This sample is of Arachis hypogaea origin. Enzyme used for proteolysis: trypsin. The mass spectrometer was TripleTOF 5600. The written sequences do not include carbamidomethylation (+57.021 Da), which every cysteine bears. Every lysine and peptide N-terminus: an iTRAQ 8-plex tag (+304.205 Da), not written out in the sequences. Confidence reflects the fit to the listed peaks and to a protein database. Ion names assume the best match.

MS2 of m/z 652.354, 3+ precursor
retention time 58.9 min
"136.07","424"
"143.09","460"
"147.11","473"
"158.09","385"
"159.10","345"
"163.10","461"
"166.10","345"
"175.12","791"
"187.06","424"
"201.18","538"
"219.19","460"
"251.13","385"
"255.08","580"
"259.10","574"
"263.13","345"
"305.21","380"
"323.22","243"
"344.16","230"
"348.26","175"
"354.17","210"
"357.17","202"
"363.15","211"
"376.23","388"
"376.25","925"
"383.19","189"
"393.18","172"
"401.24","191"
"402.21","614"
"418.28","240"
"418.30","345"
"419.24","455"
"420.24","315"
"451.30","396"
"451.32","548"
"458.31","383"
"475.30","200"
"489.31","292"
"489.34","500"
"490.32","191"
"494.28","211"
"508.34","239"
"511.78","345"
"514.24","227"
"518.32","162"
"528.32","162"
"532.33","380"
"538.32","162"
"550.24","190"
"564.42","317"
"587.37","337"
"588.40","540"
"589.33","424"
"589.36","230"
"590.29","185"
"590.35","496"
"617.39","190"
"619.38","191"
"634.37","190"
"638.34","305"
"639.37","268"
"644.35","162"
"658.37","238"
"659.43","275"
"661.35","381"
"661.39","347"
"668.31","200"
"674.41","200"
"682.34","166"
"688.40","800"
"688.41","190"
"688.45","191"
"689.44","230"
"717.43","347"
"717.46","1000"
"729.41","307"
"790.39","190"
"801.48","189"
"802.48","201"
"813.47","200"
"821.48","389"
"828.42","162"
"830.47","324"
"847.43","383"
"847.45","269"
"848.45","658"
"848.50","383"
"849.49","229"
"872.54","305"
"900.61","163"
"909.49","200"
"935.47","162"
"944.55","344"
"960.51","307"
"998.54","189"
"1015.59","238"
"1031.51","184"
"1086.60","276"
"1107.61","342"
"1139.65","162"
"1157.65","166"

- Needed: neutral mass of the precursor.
  The value is 1954.040 Da, the product of (m/z − 1.00728) and 3.

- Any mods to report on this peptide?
  None to report.

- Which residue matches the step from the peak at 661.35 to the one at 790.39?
  Difference 129.04, in line with glutamate (E) (residue mass 129.04).

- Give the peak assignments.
  y3 +PFR (419.24); y4 +L (532.33); y5 +E (661.35); y6 +E (790.39); y7 +G (847.43); y8 +I (960.51); b1 +A (376.25); b2 +L (489.34); b3 +V (588.40); b4 +E (717.43); b5 +M (848.50); y3-NH3 (402.21); b5-H2O (830.47); a1 (348.26)

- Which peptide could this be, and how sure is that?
  ALVEMFIGEELPFR
Assignment confidence: 0.99

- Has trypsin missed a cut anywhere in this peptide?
  The peptide contains none.

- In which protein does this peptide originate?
  BED-type domain-containing protein (Ahy_B04g072887, A0A444ZP21), residues 117 to 130; it is shared, with other genes numbering 7.